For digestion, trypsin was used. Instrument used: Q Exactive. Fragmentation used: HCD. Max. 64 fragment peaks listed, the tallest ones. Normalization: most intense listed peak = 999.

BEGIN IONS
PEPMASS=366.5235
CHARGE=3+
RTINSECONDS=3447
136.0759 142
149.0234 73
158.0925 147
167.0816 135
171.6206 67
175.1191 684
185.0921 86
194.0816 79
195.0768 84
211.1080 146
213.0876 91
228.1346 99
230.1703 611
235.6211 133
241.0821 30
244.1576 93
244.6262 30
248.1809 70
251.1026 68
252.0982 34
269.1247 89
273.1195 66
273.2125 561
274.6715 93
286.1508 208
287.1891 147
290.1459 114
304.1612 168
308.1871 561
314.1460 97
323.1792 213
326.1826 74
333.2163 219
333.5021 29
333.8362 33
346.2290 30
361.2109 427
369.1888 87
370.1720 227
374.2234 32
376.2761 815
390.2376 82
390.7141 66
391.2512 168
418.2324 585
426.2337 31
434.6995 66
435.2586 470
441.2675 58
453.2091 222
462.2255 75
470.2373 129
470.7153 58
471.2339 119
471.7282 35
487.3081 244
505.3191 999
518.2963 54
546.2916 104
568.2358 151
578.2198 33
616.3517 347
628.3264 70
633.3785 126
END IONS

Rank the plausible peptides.
[TMT6plex]-GSRDYDR [0.99]

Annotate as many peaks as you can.
175.1191 y1; 230.1703 tag ion; 453.2091 y3; 323.1792 b4 2+; 568.2358 y4; 287.1891 b1; 158.0925 y1-NH3; 136.0759 immonium Y; 290.1459 y2; 462.2255 b6 2+; 628.3264 b4-NH3; 273.1195 y2-NH3; 374.2234 b2; 346.2290 a2

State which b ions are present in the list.
b1, b2, b4 and b6.

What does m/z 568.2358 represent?
The annotation at m/z 568.2358 is y4, which stands for the last 4 residues (DYDR), charge 1+.